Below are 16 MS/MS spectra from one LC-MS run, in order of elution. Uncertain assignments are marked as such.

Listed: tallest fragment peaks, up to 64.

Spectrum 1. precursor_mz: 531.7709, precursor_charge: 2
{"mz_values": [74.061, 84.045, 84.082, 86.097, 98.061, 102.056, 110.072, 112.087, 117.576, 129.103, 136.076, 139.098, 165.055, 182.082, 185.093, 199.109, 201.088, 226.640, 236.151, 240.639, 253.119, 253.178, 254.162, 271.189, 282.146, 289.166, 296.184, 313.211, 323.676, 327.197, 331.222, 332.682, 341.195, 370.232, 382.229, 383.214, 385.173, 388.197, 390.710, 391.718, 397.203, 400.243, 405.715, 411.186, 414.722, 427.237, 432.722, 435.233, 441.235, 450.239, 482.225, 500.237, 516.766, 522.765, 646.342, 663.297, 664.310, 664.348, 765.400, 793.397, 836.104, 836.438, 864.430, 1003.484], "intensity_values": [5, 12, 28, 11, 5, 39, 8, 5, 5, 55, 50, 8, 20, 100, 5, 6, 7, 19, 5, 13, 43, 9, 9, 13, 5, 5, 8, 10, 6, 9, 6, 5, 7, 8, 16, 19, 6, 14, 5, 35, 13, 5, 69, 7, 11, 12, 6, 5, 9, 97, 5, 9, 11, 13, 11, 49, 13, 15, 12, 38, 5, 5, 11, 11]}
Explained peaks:
y1	182.082
y2	253.119
y6	663.297
b2	313.211
b3	400.243
b6^2	341.195
b7^2	405.715
b8^2	441.235
b2-NH3	296.184
b3-H2O	382.229
b3-NH3	383.214
b4-NH3^2	240.639
b5-NH3^2	289.166
b6-NH3^2	332.682
b7-NH3	793.397
b7-NH3^2	397.203
b8-NH3	864.430
b8-NH3^2	432.722
precursor-H2O^2	522.765
internal SP	185.093
internal EA	201.088
internal SPP	282.146
internal PSEA	385.173
internal PPSE	411.186
internal PPSEA	482.225
immonium E-H2O	84.045
immonium E	102.056
immonium R-NH3	112.087
immonium Y	136.076
Best candidate: RRSPPSEAY
Assignment confidence: 90%
Other candidates: none
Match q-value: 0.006

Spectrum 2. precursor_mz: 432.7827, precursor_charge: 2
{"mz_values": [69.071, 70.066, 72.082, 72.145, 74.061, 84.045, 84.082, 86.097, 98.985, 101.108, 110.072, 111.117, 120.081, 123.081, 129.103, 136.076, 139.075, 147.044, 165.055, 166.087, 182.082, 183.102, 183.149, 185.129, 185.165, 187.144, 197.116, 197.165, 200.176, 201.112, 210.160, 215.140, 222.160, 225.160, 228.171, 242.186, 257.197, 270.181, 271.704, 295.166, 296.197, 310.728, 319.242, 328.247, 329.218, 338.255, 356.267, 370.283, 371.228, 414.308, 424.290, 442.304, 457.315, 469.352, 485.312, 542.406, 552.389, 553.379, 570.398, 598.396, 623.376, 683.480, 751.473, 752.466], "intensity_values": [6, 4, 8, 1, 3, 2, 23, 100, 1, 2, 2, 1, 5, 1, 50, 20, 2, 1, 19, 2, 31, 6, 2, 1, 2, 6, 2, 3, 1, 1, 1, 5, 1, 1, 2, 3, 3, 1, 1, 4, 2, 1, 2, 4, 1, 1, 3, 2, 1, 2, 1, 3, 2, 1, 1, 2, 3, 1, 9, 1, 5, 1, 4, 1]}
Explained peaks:
y1	182.082
y2	295.166
y5	623.376
y6	751.473
b2	242.186
b3	370.283
b4	469.352
b5	570.398
b6	683.480
b2-NH3	225.160
b5-H2O	552.389
a5	542.406
internal TL-CO	187.144
internal KV-CO	200.176
internal TL	215.140
internal KV	228.171
internal KK	257.197
internal KVT	329.218
internal KKV	356.267
internal KVTL	442.304
internal KKVT	457.315
immonium V	72.082
immonium T	74.061
immonium K-NH3	84.082
immonium L/I	86.097
immonium K	101.108
immonium Y	136.076
Best candidate: IKKVTLY
Assignment confidence: 95%
Other candidates: none
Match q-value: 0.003

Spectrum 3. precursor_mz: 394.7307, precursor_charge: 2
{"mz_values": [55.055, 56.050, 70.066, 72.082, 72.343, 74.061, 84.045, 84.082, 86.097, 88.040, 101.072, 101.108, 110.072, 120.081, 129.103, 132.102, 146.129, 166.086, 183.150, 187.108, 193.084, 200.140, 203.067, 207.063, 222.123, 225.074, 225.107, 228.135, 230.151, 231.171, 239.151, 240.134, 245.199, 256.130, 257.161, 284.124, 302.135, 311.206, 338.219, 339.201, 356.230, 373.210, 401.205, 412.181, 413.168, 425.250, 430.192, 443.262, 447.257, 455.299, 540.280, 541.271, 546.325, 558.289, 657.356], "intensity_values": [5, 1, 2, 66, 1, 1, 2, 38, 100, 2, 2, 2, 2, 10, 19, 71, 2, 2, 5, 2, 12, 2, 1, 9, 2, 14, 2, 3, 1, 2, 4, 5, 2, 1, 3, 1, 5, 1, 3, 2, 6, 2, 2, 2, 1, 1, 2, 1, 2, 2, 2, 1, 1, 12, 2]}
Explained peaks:
y1	132.102
y2	231.171
b2	257.161
b3	356.230
b4	443.262
b5	558.289
b6	657.356
b2-H2O	239.151
b2-NH3	240.134
b3-H2O	338.219
b3-NH3	339.201
b4-H2O	425.250
b5-H2O	540.280
a1	101.108
internal VS	187.108
internal QV-CO	200.140
internal SD	203.067
internal QV	228.135
internal VSD-H2O	284.124
internal VSD	302.135
internal VSDV	401.205
internal QVSD	430.192
immonium V	72.082
immonium Q-NH3	84.045
immonium K-NH3	84.082
immonium L/I	86.097
immonium D	88.040
immonium Q	101.072
Best candidate: KQVSDVL
Assignment confidence: 85%
Other candidates: anything else (15%)
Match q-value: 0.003

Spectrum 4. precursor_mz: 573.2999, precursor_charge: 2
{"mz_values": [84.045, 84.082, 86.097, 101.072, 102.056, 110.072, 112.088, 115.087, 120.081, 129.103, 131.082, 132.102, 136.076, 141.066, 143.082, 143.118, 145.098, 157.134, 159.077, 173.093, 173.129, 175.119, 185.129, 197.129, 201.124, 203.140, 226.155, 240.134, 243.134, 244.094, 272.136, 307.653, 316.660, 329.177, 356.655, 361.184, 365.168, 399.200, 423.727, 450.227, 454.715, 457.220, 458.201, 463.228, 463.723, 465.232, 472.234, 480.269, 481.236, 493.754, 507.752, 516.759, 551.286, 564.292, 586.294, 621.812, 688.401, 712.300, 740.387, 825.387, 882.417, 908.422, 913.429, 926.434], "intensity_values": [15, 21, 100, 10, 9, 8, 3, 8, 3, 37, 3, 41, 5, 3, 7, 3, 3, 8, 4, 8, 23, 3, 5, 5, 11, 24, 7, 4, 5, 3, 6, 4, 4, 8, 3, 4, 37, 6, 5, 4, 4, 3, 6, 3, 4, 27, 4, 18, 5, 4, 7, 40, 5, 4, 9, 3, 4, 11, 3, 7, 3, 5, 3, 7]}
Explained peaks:
y1	132.102
y2	203.140
y6	688.401
y8^2	480.269
b4	458.201
b5^2	307.653
b6^2	365.168
b8^2	472.234
b9^2	507.752
y2-H2O	185.129
b6-NH3	712.300
b6-NH3^2	356.655
b7-NH3	825.387
b8-NH3	926.434
b8-H2O^2	463.228
b8-NH3^2	463.723
a2	159.077
precursor-H2O^2	564.292
internal TA-CO	145.098
internal TA	173.093
internal DR	272.136
immonium L/I	86.097
immonium R-NH3	112.088
Best candidate: ADRDRDLTAL
Assignment confidence: 95%
Other candidates: none
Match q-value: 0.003

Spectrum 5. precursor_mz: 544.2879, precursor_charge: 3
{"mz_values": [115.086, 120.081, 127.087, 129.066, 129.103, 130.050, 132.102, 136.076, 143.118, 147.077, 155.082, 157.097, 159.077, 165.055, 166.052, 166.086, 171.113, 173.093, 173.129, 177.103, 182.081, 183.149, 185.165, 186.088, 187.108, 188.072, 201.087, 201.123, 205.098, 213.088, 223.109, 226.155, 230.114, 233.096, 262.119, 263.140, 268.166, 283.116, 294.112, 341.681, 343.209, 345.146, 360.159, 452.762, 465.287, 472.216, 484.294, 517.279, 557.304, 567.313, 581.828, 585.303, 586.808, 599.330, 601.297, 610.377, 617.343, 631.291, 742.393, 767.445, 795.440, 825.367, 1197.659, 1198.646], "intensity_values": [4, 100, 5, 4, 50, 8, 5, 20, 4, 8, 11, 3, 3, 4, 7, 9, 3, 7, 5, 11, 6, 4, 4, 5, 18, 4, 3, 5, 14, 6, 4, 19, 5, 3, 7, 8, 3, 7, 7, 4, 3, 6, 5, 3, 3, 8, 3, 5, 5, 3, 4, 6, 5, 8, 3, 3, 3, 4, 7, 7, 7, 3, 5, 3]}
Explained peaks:
y1	166.086
y2	223.109
y11	1197.659
y11^2	599.330
y15^2	742.393
b2	205.098
b3	262.119
a2	177.103
internal GGA	186.088
internal GAT	230.114
immonium F	120.081
Best candidate: FGGATPNKRLASHAGF
Assignment confidence: 90%
Other candidates: none
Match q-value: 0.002

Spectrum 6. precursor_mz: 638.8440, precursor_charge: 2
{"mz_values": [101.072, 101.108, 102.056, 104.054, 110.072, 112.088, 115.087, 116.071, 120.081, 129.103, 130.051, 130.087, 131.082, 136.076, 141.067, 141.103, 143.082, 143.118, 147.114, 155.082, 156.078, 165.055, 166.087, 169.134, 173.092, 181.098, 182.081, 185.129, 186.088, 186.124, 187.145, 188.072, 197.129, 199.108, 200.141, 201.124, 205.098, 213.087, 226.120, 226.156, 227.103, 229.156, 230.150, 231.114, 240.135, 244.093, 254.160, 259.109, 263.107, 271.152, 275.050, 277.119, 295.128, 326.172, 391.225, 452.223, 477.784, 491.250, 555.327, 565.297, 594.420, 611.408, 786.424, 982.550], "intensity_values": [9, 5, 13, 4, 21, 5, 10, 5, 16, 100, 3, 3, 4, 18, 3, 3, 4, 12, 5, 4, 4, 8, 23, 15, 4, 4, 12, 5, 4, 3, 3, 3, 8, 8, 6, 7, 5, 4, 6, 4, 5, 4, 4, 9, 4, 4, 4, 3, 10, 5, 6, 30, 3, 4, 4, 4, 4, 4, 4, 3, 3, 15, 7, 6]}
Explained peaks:
y1	166.087
y2	295.128
y4	491.250
b2	230.150
b7	786.424
b9	982.550
y2-H2O	277.119
a1	101.108
immonium E	102.056
immonium F	120.081
Best candidate: KTLKEGEPVEF
Assignment confidence: 75%
Other candidates: anything else (25%)

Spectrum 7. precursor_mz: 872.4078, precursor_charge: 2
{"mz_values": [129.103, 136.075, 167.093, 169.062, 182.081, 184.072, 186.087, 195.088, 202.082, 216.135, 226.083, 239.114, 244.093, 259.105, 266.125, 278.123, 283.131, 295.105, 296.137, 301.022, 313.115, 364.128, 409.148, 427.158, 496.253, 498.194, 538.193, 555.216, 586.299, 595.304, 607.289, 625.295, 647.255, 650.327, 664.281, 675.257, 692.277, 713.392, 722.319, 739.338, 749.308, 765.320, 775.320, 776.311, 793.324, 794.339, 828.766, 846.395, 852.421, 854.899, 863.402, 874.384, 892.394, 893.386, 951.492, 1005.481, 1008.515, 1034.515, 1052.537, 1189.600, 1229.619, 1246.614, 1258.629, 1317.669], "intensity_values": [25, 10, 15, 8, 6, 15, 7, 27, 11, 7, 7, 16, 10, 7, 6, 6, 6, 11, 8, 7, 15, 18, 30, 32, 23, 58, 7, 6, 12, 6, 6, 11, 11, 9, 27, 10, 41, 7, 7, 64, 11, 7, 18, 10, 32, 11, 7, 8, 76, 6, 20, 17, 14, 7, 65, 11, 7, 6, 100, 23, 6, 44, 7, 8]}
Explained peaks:
y1	182.081
y2	283.131
y4	496.253
y5	625.295
y6	739.338
y7	852.421
y8	951.492
y9	1052.537
y10	1189.600
y10^2	595.304
y11	1246.614
y12	1317.669
b2	169.062
b3	226.083
b4	313.115
b5	427.158
b6	498.194
b7	555.216
b8	692.277
b9	793.324
b10	892.394
b11	1005.481
y5-H2O	607.289
y6-NH3	722.319
y10-H2O^2	586.299
y12-H2O^2	650.327
b4-H2O	295.105
b5-H2O	409.148
b7-NH3	538.193
b9-H2O	775.320
b10-H2O	874.384
a8	664.281
precursor-H2O^2	863.402
internal GH-CO	167.093
internal SN-H2O	184.072
internal NA	186.087
internal GH	195.088
internal SN	202.082
internal HT	239.114
internal NE	244.093
internal GSN	259.105
internal AGH	266.125
internal GHT-H2O	278.123
internal GHT	296.137
immonium Y	136.075
Best candidate: (pyro)-QGGSNAGHTVINERGTY
Assignment confidence: 99%
Other candidates: none
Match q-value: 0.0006

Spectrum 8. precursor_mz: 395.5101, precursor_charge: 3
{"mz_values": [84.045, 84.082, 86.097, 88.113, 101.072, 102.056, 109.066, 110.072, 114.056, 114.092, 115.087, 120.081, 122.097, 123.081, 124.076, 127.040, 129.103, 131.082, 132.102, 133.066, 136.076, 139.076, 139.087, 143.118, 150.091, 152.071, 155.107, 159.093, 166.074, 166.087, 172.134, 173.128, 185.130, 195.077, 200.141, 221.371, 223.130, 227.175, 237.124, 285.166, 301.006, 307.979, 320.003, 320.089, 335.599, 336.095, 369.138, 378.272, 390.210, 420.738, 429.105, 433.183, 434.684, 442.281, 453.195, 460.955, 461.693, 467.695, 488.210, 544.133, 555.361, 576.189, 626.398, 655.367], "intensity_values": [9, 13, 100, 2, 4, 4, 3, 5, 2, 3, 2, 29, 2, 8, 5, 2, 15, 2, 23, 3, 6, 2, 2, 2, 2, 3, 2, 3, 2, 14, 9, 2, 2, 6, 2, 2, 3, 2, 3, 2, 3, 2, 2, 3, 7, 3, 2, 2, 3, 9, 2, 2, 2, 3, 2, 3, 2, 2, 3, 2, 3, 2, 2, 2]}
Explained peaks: no assignments
Best candidate: none found

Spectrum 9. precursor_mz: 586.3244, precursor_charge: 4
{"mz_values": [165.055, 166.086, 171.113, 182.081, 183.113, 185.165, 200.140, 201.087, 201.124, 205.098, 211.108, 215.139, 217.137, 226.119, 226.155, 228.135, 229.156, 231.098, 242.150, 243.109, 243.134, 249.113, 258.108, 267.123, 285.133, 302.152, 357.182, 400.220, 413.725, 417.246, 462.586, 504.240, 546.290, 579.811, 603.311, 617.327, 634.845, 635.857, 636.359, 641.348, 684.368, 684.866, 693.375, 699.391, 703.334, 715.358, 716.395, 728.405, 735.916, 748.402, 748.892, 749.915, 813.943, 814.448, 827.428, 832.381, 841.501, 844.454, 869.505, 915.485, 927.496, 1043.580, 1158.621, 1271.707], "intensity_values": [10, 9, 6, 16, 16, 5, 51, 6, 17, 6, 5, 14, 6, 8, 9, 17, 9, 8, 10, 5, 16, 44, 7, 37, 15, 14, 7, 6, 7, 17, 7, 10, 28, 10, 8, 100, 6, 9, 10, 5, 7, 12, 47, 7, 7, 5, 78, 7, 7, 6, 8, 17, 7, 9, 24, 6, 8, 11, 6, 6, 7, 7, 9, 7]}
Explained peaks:
y3	417.246
y4	546.290
y5	617.327
y6	716.395
y7	844.454
b2	228.135
b6	728.405
b11^2	635.857
b12^2	693.375
b12^3	462.586
b13^2	749.915
b14^2	813.943
y2-H2O	243.134
y3-NH3	400.220
y7-NH3	827.428
y7-H2O^2	413.725
b2-NH3	211.108
b12-H2O^2	684.368
b12-NH3^2	684.866
a2	200.140
internal VA	171.113
internal EA	201.087
internal TE	231.098
internal IQ	242.150
b11^2+i	636.359
b14^2+i	814.448
Best candidate: NLDKTRIKTEADIQVAEREL
Assignment confidence: 99%
Other candidates: none
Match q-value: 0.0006

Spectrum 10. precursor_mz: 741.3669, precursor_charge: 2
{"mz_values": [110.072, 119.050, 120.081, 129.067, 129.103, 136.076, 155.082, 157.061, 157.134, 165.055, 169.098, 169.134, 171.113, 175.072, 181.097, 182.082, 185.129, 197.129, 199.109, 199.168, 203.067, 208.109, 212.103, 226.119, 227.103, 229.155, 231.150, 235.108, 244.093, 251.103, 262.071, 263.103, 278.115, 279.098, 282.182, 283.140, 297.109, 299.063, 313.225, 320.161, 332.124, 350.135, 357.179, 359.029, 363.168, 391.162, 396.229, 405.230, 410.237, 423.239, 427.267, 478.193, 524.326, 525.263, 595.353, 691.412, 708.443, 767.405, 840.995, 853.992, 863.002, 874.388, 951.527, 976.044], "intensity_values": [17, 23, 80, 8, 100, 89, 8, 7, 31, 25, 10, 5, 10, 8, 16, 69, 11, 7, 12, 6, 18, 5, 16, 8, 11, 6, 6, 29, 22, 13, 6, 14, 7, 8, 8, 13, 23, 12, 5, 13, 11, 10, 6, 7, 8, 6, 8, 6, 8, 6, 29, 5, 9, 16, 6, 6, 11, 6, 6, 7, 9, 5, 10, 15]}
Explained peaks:
y1	182.082
y2	297.109
b2	185.129
b3	313.225
b4	427.267
b5	524.326
b6	595.353
b7	708.443
b10	951.527
y2-H2O	279.098
b4-NH3	410.237
b7-NH3	691.412
a2	157.134
internal GAD	244.093
internal PAL	282.182
internal NPA	283.140
internal DFS-H2O	332.124
internal DFS	350.135
internal LGAD	357.179
internal GADF	391.162
immonium F	120.081
immonium Y	136.076
Best candidate: ALKNPALGADFSDY
Assignment confidence: 99%
Other candidates: none
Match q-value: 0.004

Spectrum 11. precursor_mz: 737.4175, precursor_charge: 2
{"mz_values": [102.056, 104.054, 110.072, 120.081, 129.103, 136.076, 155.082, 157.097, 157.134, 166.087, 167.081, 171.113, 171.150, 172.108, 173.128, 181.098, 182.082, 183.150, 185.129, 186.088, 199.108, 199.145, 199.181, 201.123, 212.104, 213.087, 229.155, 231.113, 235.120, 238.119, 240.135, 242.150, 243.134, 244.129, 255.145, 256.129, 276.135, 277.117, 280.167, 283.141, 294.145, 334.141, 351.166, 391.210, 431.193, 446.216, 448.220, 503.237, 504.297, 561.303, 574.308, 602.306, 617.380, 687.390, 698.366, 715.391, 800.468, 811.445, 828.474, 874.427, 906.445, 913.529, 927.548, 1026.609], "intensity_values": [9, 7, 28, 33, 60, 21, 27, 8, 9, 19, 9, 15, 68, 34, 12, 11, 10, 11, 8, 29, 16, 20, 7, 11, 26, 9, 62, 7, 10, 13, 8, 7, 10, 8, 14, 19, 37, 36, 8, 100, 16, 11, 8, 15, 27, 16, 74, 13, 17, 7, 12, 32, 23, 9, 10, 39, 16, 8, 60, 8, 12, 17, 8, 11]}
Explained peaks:
y1	166.087
y2	294.145
y3	351.166
y4	448.220
y5	561.303
b2	199.145
b9	913.529
b10	1026.609
y2-H2O	276.135
y2-NH3	277.117
y3-NH3	334.141
y4-NH3	431.193
a2	171.150
internal PGQ	283.141
internal PHGV	391.210
internal PNPH	446.216
internal PNPHG	503.237
internal PHGVL	504.297
internal PNPHGV	602.306
internal PHGVLL	617.380
immonium H	110.072
immonium F	120.081
Best candidate: VVPNPHGVLLPGQF
Assignment confidence: 90%
Other candidates: none
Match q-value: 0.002

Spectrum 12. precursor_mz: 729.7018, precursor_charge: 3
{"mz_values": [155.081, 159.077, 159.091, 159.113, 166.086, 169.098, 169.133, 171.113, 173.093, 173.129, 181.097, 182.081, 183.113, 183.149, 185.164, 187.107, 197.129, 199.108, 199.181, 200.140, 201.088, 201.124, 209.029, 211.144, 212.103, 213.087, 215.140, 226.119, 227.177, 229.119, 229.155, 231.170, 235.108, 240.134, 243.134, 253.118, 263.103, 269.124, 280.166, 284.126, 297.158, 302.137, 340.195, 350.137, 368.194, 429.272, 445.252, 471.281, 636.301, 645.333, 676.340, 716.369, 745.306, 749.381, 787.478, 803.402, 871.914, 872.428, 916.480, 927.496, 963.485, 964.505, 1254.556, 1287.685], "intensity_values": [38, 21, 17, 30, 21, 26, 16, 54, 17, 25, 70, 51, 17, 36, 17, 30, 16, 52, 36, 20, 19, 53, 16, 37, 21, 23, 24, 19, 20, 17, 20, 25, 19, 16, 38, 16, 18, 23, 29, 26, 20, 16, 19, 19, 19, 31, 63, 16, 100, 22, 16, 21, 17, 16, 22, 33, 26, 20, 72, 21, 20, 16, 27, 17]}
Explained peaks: no assignments
Best candidate: unknown

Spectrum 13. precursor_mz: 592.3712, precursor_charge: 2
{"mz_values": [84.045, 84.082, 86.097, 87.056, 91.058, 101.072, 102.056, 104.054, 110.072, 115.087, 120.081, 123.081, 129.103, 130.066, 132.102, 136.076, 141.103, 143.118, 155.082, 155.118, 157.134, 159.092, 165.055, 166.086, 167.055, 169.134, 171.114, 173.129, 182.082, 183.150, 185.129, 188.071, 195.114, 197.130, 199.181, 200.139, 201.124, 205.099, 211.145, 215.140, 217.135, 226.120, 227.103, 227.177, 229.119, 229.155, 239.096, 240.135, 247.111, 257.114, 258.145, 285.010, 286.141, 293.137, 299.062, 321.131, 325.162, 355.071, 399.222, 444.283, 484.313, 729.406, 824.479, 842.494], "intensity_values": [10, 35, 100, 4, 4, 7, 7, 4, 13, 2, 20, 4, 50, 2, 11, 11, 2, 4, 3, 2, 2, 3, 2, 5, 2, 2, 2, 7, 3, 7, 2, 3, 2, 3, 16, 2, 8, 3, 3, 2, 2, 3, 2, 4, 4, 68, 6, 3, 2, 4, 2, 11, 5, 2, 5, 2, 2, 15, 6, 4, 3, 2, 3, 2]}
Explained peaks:
y1	132.102
y2	229.155
b2	227.177
b4	399.222
b8	842.494
y2-H2O	211.145
b8-H2O	824.479
a2	199.181
internal IDG	286.141
internal IKTT	444.283
immonium K-NH3	84.082
immonium L/I	86.097
Best candidate: IIDGIKTTIPL
Assignment confidence: 35%
Other candidates: anything else (65%)

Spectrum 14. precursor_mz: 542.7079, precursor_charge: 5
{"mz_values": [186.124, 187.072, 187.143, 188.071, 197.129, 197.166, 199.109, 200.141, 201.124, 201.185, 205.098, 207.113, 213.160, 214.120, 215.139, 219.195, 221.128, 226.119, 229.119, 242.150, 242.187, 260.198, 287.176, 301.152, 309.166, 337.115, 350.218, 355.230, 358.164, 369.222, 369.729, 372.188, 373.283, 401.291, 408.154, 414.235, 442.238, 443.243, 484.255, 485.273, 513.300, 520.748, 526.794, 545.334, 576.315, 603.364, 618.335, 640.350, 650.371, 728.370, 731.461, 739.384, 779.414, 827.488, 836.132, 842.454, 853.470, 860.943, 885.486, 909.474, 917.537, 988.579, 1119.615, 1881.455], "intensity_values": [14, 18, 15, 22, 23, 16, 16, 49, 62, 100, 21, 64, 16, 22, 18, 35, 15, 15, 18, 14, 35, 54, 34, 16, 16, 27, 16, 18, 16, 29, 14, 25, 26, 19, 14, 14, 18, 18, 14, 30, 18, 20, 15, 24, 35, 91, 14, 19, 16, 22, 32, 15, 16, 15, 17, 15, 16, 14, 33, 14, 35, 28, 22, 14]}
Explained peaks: no assignments
Best candidate: unidentified

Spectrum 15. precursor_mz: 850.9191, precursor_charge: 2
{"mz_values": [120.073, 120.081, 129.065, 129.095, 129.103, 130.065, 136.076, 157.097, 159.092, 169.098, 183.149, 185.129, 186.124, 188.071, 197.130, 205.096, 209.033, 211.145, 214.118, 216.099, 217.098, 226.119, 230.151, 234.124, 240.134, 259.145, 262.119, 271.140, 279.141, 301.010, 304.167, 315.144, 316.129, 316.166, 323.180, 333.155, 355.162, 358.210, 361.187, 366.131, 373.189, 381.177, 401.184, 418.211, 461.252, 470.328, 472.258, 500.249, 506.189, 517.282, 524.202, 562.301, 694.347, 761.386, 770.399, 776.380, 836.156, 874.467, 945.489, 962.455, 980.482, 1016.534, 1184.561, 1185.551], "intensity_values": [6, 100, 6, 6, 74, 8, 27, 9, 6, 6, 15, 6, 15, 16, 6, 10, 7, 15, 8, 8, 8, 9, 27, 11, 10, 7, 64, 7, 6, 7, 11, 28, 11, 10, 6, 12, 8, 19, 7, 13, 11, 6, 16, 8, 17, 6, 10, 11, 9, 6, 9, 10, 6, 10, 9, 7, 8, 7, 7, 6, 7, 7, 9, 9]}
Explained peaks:
y1	205.096
y2	333.155
y3	461.252
y4	562.301
y6	776.380
y10	1184.561
b2	157.097
b3	304.167
b4	418.211
b5	517.282
y2-H2O	315.144
y2-NH3	316.129
b4-NH3	401.184
b5-NH3	500.249
a2	129.103
internal NV-CO	186.124
internal NV	214.118
internal TK	230.151
internal FN-CO	234.124
internal FN	262.119
internal TKQ	358.210
internal VFN	361.187
internal SYD	366.131
immonium F	120.081
immonium Y	136.076
immonium W	159.092
Best candidate: GVFNVSASYDVTKQW
Assignment confidence: 99%
Other candidates: none
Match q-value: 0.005

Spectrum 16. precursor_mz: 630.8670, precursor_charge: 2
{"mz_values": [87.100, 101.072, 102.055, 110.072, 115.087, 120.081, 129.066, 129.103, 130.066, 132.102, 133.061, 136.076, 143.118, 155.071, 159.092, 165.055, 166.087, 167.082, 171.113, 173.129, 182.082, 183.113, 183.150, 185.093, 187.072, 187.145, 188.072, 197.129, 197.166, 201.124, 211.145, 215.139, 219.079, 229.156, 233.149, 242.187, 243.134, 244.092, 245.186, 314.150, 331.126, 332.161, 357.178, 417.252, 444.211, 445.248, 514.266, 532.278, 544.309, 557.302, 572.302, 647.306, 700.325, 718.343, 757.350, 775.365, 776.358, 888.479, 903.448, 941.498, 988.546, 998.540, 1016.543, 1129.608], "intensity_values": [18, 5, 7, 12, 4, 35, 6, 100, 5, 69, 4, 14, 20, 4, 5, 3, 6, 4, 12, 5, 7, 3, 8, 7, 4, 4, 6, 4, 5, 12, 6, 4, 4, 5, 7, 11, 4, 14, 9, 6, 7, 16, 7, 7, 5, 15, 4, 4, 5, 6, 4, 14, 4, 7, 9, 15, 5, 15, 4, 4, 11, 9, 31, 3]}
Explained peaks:
y1	132.102
y2	245.186
b2	242.187
b8	888.479
b10	1016.543
y6-H2O	557.302
b9-H2O	941.498
b10-H2O	998.540
a10	988.546
internal DAG	244.092
internal PSF-H2O	314.150
internal SDAG	331.126
internal PSF	332.161
internal DAGI	357.178
internal LPSF	445.248
internal PSFLS	532.278
internal PSFLSD	647.306
immonium F	120.081
Best candidate: KLPSFLSDAGIL
Assignment confidence: 80%
Other candidates: anything else (20%)

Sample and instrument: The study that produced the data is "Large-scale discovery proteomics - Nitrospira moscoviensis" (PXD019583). organism=Nitrospira moscoviensis. Conditions of this sample: strain: M-1; genome: NZ_CP011801.1; material: cells; medium: NOB mineral salts medium with nitrite; setting: membrane bioreactor, steady state; extract: membrane protein fraction (DDM solubilised). The proteins had been digested by chymotrypsin. Instrument = Q Exactive.